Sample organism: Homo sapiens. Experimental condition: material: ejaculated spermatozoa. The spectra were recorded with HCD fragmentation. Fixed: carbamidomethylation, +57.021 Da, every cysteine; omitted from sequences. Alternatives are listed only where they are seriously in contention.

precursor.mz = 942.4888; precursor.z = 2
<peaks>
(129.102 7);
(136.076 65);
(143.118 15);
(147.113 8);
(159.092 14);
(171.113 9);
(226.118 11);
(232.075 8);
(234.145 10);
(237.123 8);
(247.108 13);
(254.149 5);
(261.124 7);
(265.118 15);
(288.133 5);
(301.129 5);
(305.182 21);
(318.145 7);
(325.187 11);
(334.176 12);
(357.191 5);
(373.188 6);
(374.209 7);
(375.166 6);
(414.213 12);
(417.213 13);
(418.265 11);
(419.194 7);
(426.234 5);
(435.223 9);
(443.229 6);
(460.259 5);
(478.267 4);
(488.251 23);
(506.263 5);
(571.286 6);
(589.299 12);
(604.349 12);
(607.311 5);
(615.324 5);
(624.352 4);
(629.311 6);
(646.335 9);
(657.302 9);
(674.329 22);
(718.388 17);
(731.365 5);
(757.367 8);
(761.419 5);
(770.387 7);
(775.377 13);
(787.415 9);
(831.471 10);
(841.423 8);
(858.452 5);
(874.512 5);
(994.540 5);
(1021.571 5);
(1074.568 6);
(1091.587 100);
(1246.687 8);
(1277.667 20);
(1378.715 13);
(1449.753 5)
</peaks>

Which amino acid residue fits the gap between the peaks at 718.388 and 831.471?
With a residue mass of 113.084, leucine or isoleucine (L/I) matches the gap of 113.083.

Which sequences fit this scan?
GIYTATWPYLNWIASK - very strong

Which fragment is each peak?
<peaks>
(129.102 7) y1-H2O;
(136.076 65) Y immonium;
(143.118 15) a2;
(147.113 8) y1;
(159.092 14) W immonium;
(171.113 9) b2;
(226.118 11) none;
(232.075 8) none;
(234.145 10) y2;
(237.123 8) internal YT-CO;
(247.108 13) internal YT-H2O;
(254.149 5) none;
(261.124 7) internal PY;
(265.118 15) internal YT;
(288.133 5) internal TW;
(301.129 5) internal NW;
(305.182 21) y3;
(318.145 7) none;
(325.187 11) none;
(334.176 12) b3;
(357.191 5) none;
(373.188 6) none;
(374.209 7) internal PYL;
(375.166 6) none;
(414.213 12) internal LNW;
(417.213 13) b4-H2O;
(418.265 11) y4;
(419.194 7) none;
(426.234 5) none;
(435.223 9) b4;
(443.229 6) none;
(460.259 5) none;
(478.267 4) a5;
(488.251 23) b5-H2O;
(506.263 5) b5;
(571.286 6) none;
(589.299 12) b6-H2O;
(604.349 12) y5;
(607.311 5) b6;
(615.324 5) none;
(624.352 4) none;
(629.311 6) none;
(646.335 9) none;
(657.302 9) none;
(674.329 22) internal PYLNW;
(718.388 17) y6;
(731.365 5) none;
(757.367 8) none;
(761.419 5) none;
(770.387 7) none;
(775.377 13) b7-H2O;
(787.415 9) internal PYLNWI;
(831.471 10) y7;
(841.423 8) none;
(858.452 5) none;
(874.512 5) none;
(994.540 5) y8;
(1021.571 5) none;
(1074.568 6) y9-NH3;
(1091.587 100) y9;
(1246.687 8) none;
(1277.667 20) y10;
(1378.715 13) y11;
(1449.753 5) y12
</peaks>

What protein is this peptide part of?
Acrosin (ACR, P10323), residues 273 to 288.

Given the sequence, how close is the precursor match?
Since the calculated m/z is 942.4882, the error works out to +0.7 ppm.

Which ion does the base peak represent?
m/z 1091.587 is due to y9, that is, the last 9 residues (PYLNWIASK), charge 1+.